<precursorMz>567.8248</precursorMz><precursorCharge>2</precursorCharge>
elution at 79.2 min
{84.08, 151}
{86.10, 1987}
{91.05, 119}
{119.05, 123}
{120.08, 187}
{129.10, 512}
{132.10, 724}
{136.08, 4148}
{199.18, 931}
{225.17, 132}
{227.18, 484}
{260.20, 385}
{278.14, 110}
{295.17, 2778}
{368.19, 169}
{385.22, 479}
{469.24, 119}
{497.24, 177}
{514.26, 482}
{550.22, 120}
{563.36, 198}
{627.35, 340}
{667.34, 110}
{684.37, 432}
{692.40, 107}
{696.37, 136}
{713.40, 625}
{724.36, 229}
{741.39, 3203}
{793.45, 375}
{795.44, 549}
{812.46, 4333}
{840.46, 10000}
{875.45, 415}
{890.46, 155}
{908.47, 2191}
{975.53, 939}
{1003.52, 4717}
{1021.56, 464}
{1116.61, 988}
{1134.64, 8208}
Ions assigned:
| m/z | ion |
|---|---|
| 132.10 | y1 |
| 260.20 | y2 |
| 563.36 | y5 |
| 692.40 | y6 |
| 793.45 | y7 |
| 908.47 | y8 |
| 1021.56 | y9 |
| 227.18 | b2 |
| 875.45 | b8 |
| 890.46 | y8-18 |
| 199.18 | a2 |
| 1134.64 | precursor |
| 84.08 | imm(K-17) |
| 86.10 | imm(L/I) |
| 120.08 | imm(F) |
Putative IDs:
#1 LLDTEGFVKI (confidence 99%)
Error: +1.6 ppm
Explained intensity: 32%
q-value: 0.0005
From protein: Serine/threonine-protein kinase N2 (PKN2, Q16513)
Protein positions: 789-798
Species: Homo sapiens
Residues whose order the peaks leave open: G6-V8
Likely also present: RLDELGGVYL (2+), giving y2 295.17, b3 385.22, b4 514.26, b5 627.35, b6 684.37, b7 741.39, b8 840.46, b9 1003.52

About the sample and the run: Species: Homo sapiens. Experimental condition: run type: fraction series; strain: SK-N-MC expressing HLA-A*02:01; material: cells; health: Ewing sarcoma; treatment: untreated; extract: HLA class I peptides (bb7.2 immunoprecipitation); fraction: 8. Which protease was used? None; the peptides were measured undigested. Instrument: Orbitrap Fusion.